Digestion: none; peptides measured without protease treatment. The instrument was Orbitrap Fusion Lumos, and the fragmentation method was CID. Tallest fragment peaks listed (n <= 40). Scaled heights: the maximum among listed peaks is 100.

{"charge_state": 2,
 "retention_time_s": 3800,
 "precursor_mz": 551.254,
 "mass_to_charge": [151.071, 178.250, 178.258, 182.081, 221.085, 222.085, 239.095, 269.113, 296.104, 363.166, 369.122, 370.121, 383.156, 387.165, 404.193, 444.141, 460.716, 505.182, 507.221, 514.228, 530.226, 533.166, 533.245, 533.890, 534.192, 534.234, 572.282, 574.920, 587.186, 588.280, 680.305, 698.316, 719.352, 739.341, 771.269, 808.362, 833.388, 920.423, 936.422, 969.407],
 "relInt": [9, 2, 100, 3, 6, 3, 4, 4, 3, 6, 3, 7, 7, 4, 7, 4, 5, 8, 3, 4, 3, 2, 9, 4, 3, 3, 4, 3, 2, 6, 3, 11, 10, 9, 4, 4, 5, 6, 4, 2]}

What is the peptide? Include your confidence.
QQFPAFNSY (confident, 99%)

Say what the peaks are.
182.081 y1 | 269.113 y2 | 383.156 y3 | 387.165 b3-17 | 404.193 b3 | 530.226 y4 | 572.282 b5 | 680.305 y6-18 | 698.316 y6 | 719.352 b6 | 833.388 b7 | 920.423 b8
Apparently also in the isolation window: SQFPQGYQF, 2+, precursor 551.25. Ions: 363.166 b3 | 514.228 y4 | 588.280 b5 | 739.341 y6 | 808.362 b7 | 936.422 b8